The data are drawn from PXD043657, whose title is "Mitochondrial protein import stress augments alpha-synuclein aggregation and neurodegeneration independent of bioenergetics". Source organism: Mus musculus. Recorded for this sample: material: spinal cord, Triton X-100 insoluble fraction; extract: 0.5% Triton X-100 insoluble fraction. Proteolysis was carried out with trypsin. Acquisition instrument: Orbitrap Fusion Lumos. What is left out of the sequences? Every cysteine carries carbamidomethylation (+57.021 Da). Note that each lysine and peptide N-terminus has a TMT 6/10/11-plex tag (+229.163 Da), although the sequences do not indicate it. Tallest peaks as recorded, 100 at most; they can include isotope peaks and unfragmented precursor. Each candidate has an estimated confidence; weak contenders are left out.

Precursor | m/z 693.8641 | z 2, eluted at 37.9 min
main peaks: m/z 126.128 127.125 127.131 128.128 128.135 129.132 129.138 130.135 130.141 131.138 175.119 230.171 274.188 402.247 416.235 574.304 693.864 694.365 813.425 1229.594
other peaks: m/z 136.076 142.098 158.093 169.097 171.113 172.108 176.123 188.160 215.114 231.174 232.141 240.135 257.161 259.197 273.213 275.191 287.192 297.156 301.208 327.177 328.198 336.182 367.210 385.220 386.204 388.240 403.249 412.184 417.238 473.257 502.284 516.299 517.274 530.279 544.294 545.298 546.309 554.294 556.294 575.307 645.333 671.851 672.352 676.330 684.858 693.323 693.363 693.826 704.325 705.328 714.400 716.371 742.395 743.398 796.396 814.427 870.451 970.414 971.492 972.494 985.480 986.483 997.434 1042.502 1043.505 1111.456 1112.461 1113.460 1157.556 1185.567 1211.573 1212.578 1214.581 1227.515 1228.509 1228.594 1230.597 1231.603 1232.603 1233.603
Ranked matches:
#1 GEGTPAAGDGLGR [very strong]
Modifications: only the fixed ones; Mass error: +2.5 ppm; Explained intensity: 76%; Bonds covered: 12 of 12; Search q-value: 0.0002; Protein: Solute carrier family 12 member 2 (Slc12a2, P55012); Organism: Mus musculus; Precursor neutral mass: 1385.714 Da; Order not fixed by the main ion series: none
Annotated peaks:
175.12 → y1
232.14 → y2
402.25 → y4
517.27 → y5
645.33 → y7
716.37 → y8
971.49 → y11
287.19 → b1
416.24 → b2
473.26 → b3
574.30 → b4
742.40 → b6
813.43 → b7
870.45 → b8
985.48 → b9
1042.50 → b10
158.09 → y1-NH3
215.11 → y2-NH3
328.20 → y3-NH3
385.22 → y4-NH3
796.40 → y9-NH3
556.29 → b4-H2O
259.20 → a1
388.24 → a2
546.31 → a4
714.40 → a6
684.86 → prec-H2O²⁺
693.86 → prec²⁺
169.10 → int. PA
171.11 → int. GL
240.14 → int. PAA
297.16 → int. PAAG
412.18 → int. PAAGD
230.17 → intact tag
126.13 → reporter
127.13 → reporter
127.13 → reporter
128.13 → reporter
128.14 → reporter
129.13 → reporter
129.14 → reporter
130.14 → reporter
130.14 → reporter
131.14 → reporter
176.12 → y1 13C
231.17 → intact tag 13C
403.25 → y4 13C
417.24 → b2 13C
575.31 → b4 13C
694.37 → prec²⁺ 13C
743.40 → b6 13C
814.43 → b7 13C
972.49 → y11 13C
986.48 → b9 13C
1043.51 → b10 13C